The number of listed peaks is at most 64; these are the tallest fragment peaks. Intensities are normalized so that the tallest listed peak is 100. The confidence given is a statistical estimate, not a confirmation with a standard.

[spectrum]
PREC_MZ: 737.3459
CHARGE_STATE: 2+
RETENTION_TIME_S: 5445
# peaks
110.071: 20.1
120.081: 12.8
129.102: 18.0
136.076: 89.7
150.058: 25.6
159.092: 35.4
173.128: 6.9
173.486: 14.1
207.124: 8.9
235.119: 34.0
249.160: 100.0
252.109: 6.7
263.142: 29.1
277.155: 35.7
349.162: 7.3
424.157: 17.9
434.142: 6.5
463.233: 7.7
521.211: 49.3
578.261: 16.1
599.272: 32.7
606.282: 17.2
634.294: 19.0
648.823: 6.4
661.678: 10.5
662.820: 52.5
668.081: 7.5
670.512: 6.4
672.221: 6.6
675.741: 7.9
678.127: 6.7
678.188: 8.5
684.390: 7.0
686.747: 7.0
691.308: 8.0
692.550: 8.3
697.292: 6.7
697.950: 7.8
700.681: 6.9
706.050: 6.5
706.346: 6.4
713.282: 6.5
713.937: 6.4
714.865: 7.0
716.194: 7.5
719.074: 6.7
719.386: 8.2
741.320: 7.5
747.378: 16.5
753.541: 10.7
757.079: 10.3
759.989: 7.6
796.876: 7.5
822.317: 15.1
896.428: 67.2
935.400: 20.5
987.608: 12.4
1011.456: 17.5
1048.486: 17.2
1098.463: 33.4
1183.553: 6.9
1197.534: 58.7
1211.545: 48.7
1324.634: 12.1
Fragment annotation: 150.058 is y(1)+ | 263.142 is y(2)+ | 896.428 is y(8)+ | 1011.456 is y(9)+ | 1197.534 is y(10)+ | 599.272 is y(10)++ | 277.155 is b(2)+ | 463.233 is b(3)+ | 578.261 is b(4)+ | 1098.463 is b(9)+ | 1211.545 is b(10)+ | 606.282 is b(10)++ | 1324.634 is b(11)+ | 662.820 is b(11)++ | 249.160 is a(2)+ | 1183.553 is a(10)+ | 207.124 is internal-PH-CO | 235.119 is internal-PH | 252.109 is internal-HN | 349.162 is internal-PHN | 424.157 is internal-HNGD | 521.211 is internal-PHNGD | 634.294 is internal-PHNGDI | 110.071 is imm. H | 136.076 is imm. Y | 159.092 is imm. W
Assignment: YIWDPHNGDILM (high)
Modified residues: none; Chemical formula: C68H96N16O19S; Error: +1.0 ppm; Share of listed intensity explained: 71%; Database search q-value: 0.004; Protein match: WD repeat and SOCS box-containing protein 1 (WSB1, Q9Y6I7); Residues: 281-292; Protein's organism: Homo sapiens; Observed mass: 1472.677 Da; Stretches of unproven order: Y1-I2, P5-D9

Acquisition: The sample originates from Homo sapiens. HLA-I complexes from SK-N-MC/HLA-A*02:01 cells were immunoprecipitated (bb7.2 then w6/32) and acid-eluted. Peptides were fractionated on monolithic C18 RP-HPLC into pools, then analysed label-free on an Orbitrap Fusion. Recorded for this sample: run type: fraction series; strain: SK-N-MC expressing HLA-A*02:01; material: cells; health: Ewing sarcoma; treatment: interferon gamma; dose: 100 IU/mL; time: 24 h; extract: HLA class I peptides (bb7.2 immunoprecipitation); fraction: 1. Take into account that no protease digestion was applied to these peptides. Which instrument and fragmentation? Orbitrap Fusion and HCD.